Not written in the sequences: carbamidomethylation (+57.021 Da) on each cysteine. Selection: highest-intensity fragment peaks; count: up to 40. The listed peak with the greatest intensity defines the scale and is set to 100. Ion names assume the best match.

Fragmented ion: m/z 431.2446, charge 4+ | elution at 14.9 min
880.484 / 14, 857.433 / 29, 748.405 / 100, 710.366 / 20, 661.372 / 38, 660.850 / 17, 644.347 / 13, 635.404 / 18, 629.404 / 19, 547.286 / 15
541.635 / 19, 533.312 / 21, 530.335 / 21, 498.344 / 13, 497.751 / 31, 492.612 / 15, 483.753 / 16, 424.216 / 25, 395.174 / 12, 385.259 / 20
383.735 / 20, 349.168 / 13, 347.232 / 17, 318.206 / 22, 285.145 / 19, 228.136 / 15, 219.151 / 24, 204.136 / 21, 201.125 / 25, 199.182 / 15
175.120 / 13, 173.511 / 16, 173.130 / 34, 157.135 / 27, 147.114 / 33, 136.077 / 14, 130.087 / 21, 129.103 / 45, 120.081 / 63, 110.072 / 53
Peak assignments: 147.114 (y1 +K) | 204.136 (y2 +G) | 530.335 (y5 +INV) | 629.404 (y6 +V) | 383.735 (y7++ +H) | 492.612 (y14+++) | 541.635 (y15+++ +F) | 857.433 (b8) | 547.286 (b10++ +VH) | 129.103 (y1-H2O) | 130.087 (y1-NH3) | 219.151 (a2) | 110.072 (imm(H)) | 120.081 (imm(F))
Top hit: VFNARPDGVHVINVGK, probability 0.99
Modified residues: none
Molecular formula: C77H124N24O21
Mass error: +7.0 ppm
Intensity explained: 40%
Observed mass: 1720.949 Da
Cleavage: one end was not made by the enzyme
Stretches of unproven order: N3-G8, I12-V14

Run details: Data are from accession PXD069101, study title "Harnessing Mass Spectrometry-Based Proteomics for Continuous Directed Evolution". In terms of species, the sample is from Saccharomyces cerevisiae. Experimental condition: method: nano C18 LC, Orbitrap Fusion DDA, label-free. Proteins were digested with trypsin. Fragmentation: HCD.